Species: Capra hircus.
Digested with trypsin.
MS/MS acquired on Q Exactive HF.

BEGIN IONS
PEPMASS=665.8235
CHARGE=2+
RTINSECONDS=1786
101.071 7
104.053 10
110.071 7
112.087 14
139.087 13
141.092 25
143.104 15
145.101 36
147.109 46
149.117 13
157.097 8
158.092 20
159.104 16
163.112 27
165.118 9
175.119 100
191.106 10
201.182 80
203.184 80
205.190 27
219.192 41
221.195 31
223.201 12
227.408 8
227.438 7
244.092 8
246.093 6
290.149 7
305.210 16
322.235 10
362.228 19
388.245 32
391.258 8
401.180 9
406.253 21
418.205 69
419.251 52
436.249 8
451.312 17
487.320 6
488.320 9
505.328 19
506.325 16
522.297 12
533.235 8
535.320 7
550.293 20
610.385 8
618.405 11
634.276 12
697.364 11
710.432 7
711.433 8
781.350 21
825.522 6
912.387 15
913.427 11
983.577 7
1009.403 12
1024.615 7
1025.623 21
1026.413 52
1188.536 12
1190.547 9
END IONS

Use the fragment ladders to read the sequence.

Converting the precursor at m/z 665.8235 (2+) to neutral mass gives 1329.632 Da.

With water plus a proton (19.018) as the starting point, the y ladder from the C-terminus reads:
y1 175.119: +156.101 = R
y2 290.149: +115.030 = D
y3 418.205: +128.056 = Q
y4 533.235: +115.030 = tentatively D
y5 634.276: +101.041 = T
y6 781.350: +147.074 = F
y7 912.387: +131.037 = M
From the last y ion to the whole peptide (MH+): 418.25 = N with the terminal +304.21

b series (read from the N-terminus; start 1.007, a proton):
b1 419.251: +418.244 = N with the terminal +304.21
b2 550.293: +131.042 = M
b3 697.364: +147.071 = F
b5 913.427: +216.063 = possibly D + T, or E + S (order not shown)
Final b -> MH+ less water: 399.20 = residues not identified by this step

Putting the steps together: (+304.21)-NMFT[115.030 Da]QDR. This is not a full sequence.

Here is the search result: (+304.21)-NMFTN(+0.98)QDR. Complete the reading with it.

115.030 = N(+0.98) (calculated 115.027)
Whole peptide: calculated 1329.629 Da, measured 1329.632.

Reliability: 99%
Explained peaks:
* 101.07 = immonium Q
* 104.05 = immonium M
* 112.09 = immonium R-17
* 158.09 = y1-17
* 175.12 = y1
* 290.15 = y2
* 305.21 = tag ion
* 391.26 = a1
* 401.18 = y3-17
* 418.21 = y3
* 419.25 = b1
* 522.30 = a2
* 533.24 = y4
* 550.29 = b2
* 634.28 = y5
* 697.36 = b3
* 781.35 = y6
* 912.39 = y7
* 913.43 = b5